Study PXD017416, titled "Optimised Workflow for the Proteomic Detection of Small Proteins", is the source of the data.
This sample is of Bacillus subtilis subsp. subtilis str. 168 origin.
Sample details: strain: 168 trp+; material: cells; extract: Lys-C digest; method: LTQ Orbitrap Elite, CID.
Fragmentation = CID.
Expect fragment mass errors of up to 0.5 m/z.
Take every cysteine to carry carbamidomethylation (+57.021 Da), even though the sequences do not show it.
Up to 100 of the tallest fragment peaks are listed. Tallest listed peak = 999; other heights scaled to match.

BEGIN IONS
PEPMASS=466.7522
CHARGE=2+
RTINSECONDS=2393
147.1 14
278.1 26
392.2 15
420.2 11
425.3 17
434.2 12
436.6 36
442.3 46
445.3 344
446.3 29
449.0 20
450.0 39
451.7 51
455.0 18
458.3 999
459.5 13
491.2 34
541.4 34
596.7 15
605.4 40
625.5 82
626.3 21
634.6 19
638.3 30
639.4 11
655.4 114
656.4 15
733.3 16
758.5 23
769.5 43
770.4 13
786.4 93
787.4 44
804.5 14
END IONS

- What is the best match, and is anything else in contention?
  {"(+43.01)-RLEVNMK": "85%"}

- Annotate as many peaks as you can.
  655.4 → b5
786.4 → b6
442.3 → b3
787.4 → b6 13C
769.5 → b6-NH3
491.2 → y4
541.4 → b4
638.3 → b5-NH3
278.1 → y2
758.5 → a6
392.2 → y3
656.4 → b5 13C
147.1 → y1
770.4 → b6-NH3 13C
639.4 → b5-NH3 13C